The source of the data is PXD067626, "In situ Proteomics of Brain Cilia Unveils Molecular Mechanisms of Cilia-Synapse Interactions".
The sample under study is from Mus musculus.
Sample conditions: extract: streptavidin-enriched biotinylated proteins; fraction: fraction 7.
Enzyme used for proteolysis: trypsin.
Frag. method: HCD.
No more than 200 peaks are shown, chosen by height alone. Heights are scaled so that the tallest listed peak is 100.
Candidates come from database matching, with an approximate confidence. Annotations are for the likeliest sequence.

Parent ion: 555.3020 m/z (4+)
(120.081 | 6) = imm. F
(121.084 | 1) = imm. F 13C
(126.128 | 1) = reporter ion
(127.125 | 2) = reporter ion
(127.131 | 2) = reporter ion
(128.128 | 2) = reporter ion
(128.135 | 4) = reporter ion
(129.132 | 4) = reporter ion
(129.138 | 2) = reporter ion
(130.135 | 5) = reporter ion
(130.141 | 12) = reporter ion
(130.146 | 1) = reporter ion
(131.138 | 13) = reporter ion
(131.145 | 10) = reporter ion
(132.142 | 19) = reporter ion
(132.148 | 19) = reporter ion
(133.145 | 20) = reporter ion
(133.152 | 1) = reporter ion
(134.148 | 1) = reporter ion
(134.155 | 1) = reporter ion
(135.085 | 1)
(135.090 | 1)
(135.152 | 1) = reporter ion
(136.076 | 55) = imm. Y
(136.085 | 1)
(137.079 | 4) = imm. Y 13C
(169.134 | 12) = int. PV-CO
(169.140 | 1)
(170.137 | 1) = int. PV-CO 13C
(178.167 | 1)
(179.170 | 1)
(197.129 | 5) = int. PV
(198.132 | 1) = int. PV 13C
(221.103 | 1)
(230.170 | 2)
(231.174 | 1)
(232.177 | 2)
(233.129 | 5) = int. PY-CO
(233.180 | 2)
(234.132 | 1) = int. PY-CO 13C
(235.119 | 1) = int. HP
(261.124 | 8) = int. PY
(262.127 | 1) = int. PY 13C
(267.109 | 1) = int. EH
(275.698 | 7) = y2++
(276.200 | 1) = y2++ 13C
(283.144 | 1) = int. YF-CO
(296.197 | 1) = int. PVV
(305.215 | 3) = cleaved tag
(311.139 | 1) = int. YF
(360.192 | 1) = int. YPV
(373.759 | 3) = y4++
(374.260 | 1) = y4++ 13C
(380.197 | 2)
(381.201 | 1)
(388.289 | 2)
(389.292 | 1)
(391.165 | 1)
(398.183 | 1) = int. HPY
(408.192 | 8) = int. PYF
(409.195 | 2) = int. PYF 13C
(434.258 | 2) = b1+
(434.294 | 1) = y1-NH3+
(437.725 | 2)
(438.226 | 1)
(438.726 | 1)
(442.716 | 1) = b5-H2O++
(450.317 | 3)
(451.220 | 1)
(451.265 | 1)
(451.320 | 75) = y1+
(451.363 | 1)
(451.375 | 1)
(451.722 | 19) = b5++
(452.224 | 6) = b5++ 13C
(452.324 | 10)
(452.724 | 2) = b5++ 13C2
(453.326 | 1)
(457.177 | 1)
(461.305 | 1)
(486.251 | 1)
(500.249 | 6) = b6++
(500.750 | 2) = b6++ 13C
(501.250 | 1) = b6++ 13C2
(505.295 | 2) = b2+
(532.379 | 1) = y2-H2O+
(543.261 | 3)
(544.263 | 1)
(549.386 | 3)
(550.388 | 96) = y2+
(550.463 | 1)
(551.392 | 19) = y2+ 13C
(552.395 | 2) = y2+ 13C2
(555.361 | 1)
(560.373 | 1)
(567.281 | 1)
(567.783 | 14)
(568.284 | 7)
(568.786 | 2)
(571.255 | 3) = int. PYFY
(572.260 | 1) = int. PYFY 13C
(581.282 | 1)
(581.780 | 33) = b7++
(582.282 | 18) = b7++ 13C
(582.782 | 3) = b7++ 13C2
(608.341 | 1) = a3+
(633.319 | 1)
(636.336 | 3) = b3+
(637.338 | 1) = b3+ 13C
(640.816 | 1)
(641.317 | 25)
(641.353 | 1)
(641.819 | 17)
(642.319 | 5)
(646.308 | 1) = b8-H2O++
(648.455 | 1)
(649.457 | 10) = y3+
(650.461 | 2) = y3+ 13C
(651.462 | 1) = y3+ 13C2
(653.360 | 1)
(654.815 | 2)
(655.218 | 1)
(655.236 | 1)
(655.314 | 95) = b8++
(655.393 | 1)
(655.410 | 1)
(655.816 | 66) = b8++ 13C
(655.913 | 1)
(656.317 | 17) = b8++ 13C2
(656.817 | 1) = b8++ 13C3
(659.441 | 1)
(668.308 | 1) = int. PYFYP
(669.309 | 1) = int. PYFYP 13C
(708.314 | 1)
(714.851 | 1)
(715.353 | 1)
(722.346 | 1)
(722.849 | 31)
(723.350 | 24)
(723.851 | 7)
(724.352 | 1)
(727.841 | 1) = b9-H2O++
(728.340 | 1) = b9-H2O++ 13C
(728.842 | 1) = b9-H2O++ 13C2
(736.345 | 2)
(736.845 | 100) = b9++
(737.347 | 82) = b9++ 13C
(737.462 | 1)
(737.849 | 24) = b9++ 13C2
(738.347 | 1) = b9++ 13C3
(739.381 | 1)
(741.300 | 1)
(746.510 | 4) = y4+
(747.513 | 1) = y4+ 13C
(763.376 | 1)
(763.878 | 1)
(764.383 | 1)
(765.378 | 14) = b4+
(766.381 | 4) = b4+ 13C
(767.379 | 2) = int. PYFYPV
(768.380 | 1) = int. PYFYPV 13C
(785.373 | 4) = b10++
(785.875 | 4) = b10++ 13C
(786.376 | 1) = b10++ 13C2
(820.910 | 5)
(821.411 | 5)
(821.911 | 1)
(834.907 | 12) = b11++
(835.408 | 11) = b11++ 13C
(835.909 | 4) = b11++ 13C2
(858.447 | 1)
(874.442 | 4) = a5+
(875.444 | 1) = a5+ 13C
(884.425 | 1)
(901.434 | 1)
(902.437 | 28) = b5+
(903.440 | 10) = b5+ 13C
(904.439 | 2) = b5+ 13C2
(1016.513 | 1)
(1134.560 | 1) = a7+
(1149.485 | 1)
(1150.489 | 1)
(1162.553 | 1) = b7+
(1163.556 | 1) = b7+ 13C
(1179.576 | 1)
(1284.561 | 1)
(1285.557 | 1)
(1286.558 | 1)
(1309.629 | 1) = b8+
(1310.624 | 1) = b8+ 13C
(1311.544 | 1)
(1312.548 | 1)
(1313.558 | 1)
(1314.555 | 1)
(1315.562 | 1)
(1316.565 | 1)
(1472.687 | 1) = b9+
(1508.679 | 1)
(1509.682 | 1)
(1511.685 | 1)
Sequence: (+304.21)-EAMEHPYFYPVVK(+304.21) - very strong
Calculated mass: 2217.1789 Da
Share of listed intensity explained: 83%
Backbone bonds with an ion: 12 of 12
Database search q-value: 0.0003
Measured neutral mass: 2217.179 Da
Stretches of unproven order: none